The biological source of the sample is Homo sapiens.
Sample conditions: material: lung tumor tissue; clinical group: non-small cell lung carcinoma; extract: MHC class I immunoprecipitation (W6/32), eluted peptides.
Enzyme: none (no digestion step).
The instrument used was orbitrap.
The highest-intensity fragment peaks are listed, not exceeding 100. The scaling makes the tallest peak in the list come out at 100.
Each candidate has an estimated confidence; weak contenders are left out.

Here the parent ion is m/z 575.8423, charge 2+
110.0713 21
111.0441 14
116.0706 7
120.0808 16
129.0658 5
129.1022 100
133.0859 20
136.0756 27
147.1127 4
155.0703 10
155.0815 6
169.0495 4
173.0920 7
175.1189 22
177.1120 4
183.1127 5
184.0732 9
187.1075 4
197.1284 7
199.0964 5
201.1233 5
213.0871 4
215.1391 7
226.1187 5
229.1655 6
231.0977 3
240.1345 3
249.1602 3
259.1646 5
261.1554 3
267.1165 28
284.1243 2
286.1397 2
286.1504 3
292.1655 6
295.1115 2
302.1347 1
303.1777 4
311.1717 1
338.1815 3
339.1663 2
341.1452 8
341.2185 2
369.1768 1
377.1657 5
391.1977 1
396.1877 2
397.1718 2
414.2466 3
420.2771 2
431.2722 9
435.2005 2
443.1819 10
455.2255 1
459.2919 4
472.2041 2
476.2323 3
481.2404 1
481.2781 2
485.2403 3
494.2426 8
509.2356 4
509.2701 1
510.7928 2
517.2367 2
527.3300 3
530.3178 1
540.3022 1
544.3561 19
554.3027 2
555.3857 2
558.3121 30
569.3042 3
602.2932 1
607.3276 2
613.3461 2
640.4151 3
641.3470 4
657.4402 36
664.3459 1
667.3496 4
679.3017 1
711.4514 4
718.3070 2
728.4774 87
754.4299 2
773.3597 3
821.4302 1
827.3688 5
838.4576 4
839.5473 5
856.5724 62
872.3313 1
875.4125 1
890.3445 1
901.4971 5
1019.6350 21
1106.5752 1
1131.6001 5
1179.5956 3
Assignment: MYKALLKQR (99%)
Mods: none | Molecular formula: C52H91N15O12S | Precursor mass error: +0.7 ppm | Matched intensity: 44% | Cleavages seen: 8 of 8 | Source protein: Mitochondrial Rho GTPase 1 (RHOT1, Q8IXI2) | Position in protein: 610-618 | Protein's organism: Homo sapiens | Order taken from the database: none
Fragment matches: y6 at 728.48, y7 at 856.57, y5 at 657.44, a2 at 267.12, immonium Y at 136.08, y1 at 175.12, y8 at 1019.64, y4 at 544.36, y3 at 431.27, b4 at 494.24, internal-YK at 292.17, y7-NH3 at 839.55, y2 at 303.18, y6-NH3 at 711.45, y3-NH3 at 414.25, y2-NH3 at 286.15, y5-NH3 at 640.42, b4-H2O at 476.23, y4-NH3 at 527.33, y7-NH3++ at 420.28, b2 at 295.11, b5 at 607.33